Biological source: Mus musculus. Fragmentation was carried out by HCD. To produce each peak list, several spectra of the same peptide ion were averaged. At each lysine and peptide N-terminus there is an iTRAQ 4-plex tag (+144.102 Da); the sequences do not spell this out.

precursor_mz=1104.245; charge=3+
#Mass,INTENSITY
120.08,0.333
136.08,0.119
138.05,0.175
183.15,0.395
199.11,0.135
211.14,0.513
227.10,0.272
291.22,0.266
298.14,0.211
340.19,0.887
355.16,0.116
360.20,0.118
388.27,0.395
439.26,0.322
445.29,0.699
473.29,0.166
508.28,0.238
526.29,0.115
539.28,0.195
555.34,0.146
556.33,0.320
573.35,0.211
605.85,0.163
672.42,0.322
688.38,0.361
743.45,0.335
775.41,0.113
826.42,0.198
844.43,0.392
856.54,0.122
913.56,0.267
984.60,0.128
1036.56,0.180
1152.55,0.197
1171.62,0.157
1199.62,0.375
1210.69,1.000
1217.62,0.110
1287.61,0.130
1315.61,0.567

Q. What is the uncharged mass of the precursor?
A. 3309.713 Da, found by subtracting 1.00728 from the m/z and multiplying the difference by 3.

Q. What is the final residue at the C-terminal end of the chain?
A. Lysine, symbol K.

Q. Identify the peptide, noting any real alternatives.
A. GSALSGASS[Phospho]PLYPLEVSFLPEAGLAVQGPK
Confidence: 98%

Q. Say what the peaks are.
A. {"1210.69": "y11", "340.19": "internal-PLE", "445.29": "y3", "1315.61": "b12", "211.14": "internal-PL", "183.15": "internal-PL-CO", "388.27": "y2", "844.43": "b9-H3PO4", "688.38": "b7", "743.45": "y6", "120.08": "F immonium", "439.26": "internal-PLEV", "672.42": "y5", "556.33": "y4-NH3", "227.10": "internal-PE", "913.56": "y8", "291.22": "y1", "573.35": "y4", "298.14": "internal-PEA", "1152.55": "b11", "539.28": "internal-PEAGLA", "473.29": "b4", "605.85": "y11 2+", "555.34": "y4-H2O", "199.11": "internal-PE-CO", "1287.61": "a12", "984.60": "y9", "856.54": "y7", "136.08": "Y immonium", "360.20": "b3", "355.16": "internal-PEAG", "526.29": "internal-PLEVS", "775.41": "b8"}

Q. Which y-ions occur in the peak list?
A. y1, y2, y3, y4, y5, y6, y7, y8, y9 and y11.

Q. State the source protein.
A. Nascent polypeptide-associated complex subunit alpha, muscle-specific form (Naca, P70670), residues 710 to 739.